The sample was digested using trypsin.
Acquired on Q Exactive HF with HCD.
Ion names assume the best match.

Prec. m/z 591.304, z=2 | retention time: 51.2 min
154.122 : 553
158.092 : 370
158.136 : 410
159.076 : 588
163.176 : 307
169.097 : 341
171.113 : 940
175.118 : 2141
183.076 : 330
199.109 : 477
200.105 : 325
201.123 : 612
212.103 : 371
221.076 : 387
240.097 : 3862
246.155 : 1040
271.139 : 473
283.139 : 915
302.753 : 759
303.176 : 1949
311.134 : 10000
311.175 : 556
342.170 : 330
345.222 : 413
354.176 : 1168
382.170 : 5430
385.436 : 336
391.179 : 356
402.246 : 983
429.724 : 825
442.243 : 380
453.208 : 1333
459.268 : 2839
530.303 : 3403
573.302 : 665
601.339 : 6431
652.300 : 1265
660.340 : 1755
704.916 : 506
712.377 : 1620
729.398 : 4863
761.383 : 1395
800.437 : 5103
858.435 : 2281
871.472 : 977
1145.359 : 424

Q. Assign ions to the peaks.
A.
- b(3), 311.13
- y(7), 601.34
- b(4), 382.17
- y(9), 800.44
- y(8), 729.40
- b(2), 240.10
- y(6), 530.30
- y(5), 459.27
- y(1), 175.12
- y(3), 303.18
- y(8)-NH3, 712.38
- b(5), 453.21
- b(7), 652.30
- a(4), 354.18
- y(2), 246.16
- y(4), 402.25
- y(10), 871.47
- a(3), 283.14
- int(QAA), 271.14
- y(5)-NH3, 442.24
- a(2), 212.10
- y(1)-NH3, 158.09

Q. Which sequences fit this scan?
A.
1. [Gln->pyro-Glu]-QQAAAQAAGVGAR: very high